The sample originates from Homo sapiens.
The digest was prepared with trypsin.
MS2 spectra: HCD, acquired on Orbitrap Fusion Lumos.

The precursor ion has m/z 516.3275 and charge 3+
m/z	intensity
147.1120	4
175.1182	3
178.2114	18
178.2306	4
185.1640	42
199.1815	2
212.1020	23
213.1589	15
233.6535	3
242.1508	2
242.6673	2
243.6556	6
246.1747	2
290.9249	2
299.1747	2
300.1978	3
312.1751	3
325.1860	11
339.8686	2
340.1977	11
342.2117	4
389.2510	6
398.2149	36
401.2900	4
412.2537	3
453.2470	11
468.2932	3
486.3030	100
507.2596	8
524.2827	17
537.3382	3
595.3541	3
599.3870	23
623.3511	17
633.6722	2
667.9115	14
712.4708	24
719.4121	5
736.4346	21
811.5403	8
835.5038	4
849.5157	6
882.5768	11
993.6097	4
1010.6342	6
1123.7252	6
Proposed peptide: VLPNIQAVLLPK(gg)K [0.99]
Modified residues: a diglycine remnant of ubiquitin on K12 | Formula: C72H127N19O18 | Monoisotopic mass: 1545.9606 Da | Matched intensity: 79% | Bonds covered: 10 of 12 | Neutral mass: 1545.961 Da | Peptide ends: one end was not made by the enzyme | Order not fixed by the main ion series: V1-L2, P3-N4
Fragment assignments: 147.1120 (y1), 185.1640 (a2), 212.1020 (int. PN), 213.1589 (b2), 242.1508 (int. IQ), 243.6556 (y3 2+), 300.1978 (y4 2+), 325.1860 (int. LPN), 340.1977 (int. PK(gg)), 389.2510 (y2), 412.2537 (int. IQAV), 453.2470 (int. PNIQ), 468.2932 (y3-H2O), 486.3030 (y3), 524.2827 (int. PNIQA), 537.3382 (b5), 599.3870 (y4), 623.3511 (int. PNIQAV), 667.9115 (y11 2+), 712.4708 (y5), 719.4121 (b7-NH3), 736.4346 (b7), 811.5403 (y6), 835.5038 (b8), 882.5768 (y7), 993.6097 (y8-NH3), 1010.6342 (y8), 1123.7252 (y9)